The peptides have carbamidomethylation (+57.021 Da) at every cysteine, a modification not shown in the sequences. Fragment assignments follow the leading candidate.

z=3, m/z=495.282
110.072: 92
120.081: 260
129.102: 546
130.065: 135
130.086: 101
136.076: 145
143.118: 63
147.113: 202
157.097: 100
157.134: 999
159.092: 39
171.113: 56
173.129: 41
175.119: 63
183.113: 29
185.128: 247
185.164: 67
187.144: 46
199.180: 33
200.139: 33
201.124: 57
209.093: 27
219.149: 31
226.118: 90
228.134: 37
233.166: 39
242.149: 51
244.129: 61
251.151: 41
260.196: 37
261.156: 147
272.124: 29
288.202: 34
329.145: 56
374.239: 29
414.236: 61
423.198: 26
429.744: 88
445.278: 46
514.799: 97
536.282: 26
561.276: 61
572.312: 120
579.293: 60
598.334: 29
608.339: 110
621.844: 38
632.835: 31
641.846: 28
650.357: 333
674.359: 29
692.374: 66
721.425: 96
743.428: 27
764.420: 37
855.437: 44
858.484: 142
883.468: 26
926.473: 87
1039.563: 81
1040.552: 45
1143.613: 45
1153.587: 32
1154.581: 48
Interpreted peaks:
- y1, 147.113
- y2, 261.156
- y3, 374.239
- y4, 445.278
- y5, 608.339
- y6, 721.425
- y7, 858.484
- y7^2+, 429.744
- y9^2+, 514.799
- y10, 1143.613
- y10^2+, 572.312
- y11^2+, 621.844
- y12^2+, 650.357
- b2, 185.128
- b3, 242.149
- b10, 1039.563
- y1-H2O, 129.102
- y1-NH3, 130.086
- y2-NH3, 244.129
- y12-NH3^2+, 641.846
- a2, 157.134
- internal LG-CO, 143.118
- internal GV, 157.097
- internal LG, 171.113
- internal LN-CO, 200.139
- internal LN, 228.134
- internal IH, 251.151
- internal GVD, 272.124
- internal GVDG, 329.145
- internal DGIH, 423.198
- imm(H), 110.072
- imm(Y), 136.076
Top hit: ALGVDGIHLYALNK
Probability correct: 99%
Other candidates: none close
Intensity explained: 71% | Backbone bonds with an ion: 11 of 13 | Precursor neutral mass: 1482.824 Da | Order taken from the database: A1-L2, G6-I7

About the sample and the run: Protease for the digest: trypsin.